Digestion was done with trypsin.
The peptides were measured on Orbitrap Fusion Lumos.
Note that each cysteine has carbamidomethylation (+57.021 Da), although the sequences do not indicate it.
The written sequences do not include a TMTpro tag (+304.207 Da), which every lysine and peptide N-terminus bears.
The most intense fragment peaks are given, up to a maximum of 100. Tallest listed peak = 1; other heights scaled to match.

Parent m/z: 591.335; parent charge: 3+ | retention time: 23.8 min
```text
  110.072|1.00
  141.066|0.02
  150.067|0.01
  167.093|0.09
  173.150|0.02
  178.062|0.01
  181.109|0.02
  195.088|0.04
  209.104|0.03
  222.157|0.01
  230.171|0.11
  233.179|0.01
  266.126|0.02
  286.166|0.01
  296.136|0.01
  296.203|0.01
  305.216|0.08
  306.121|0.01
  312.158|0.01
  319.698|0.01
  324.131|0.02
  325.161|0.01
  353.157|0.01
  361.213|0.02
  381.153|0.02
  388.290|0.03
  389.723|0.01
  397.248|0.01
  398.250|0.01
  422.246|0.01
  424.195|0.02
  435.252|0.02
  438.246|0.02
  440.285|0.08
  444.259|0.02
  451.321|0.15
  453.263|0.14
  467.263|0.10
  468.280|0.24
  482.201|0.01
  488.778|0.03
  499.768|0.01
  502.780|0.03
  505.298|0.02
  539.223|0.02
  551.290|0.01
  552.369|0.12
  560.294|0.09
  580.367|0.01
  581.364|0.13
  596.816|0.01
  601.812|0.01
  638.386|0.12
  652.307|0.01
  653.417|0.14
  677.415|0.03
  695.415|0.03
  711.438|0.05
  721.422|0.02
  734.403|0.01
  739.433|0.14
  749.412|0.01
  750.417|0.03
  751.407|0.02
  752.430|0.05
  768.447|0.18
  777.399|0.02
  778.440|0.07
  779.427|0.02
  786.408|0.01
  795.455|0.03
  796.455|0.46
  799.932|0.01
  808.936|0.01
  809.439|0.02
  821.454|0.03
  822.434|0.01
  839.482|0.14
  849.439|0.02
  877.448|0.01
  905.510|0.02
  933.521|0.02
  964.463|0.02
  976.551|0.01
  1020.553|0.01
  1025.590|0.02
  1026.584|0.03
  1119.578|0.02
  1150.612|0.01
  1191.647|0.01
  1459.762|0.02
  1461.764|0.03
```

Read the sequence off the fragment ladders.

The precursor at m/z 591.335 with charge 3+ has a neutral mass of 1770.983 Da.

y ladder (C-terminus first), start = water + proton (19.018):
y1 451.321: +432.303 = K(+304.21)
y2 552.369: +101.048 = T
y3 653.417: +101.048 = T
y4 768.447: +115.030 = D
y5 839.482: +71.035 = A
y6 976.551: +137.069 = H
Last y ion to MH+: 795.44 = an unassigned stretch

b series | from N-terminus | start H+ (1.007):
b1 468.280: +467.273 = Y with the terminal +304.21
b2 581.364: +113.084 = L/I
b3 638.386: +57.022 = G
b4 739.433: +101.047 = T
b5 796.455: +57.022 = G
b6 933.521: +137.066 = H
b8 1119.578: +186.057 = possibly A + D, or E + G
Remaining mass between the last b ion and MH+ - H2O: 634.40 = an unassigned stretch

The matched sequence, YIGTGHADTTK, has a theoretical mass of 1770.976 Da. These steps cannot tell L from I.

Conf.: 99%
Peaks accounted for: 110.072 [imm(H)], 167.093 [internal-GH-CO], 181.109 [internal-HA-CO], 195.088 [internal-GH], 209.104 [internal-HA], 266.126 [internal-GHA], 296.136 [internal-TGH], 305.216 [intact tag], 324.131 [internal-HAD], 353.157 [internal-GTGH], 381.153 [internal-GHAD], 440.285 [a1], 451.321 [y1], 467.263 [b6^2], 468.280 [b1], 488.778 [y6^2], 502.780 [b7^2], 551.290 [b8-H2O^2], 552.369 [y2], 560.294 [b8^2], 581.364 [b2], 601.812 [b9-H2O^2], 638.386 [b3], 653.417 [y3], 711.438 [a4], 721.422 [b4-H2O], 739.433 [b4], 768.447 [y4], 778.440 [b5-H2O], 796.455 [b5], 839.482 [y5], 933.521 [b6], 976.551 [y6], 1119.578 [b8]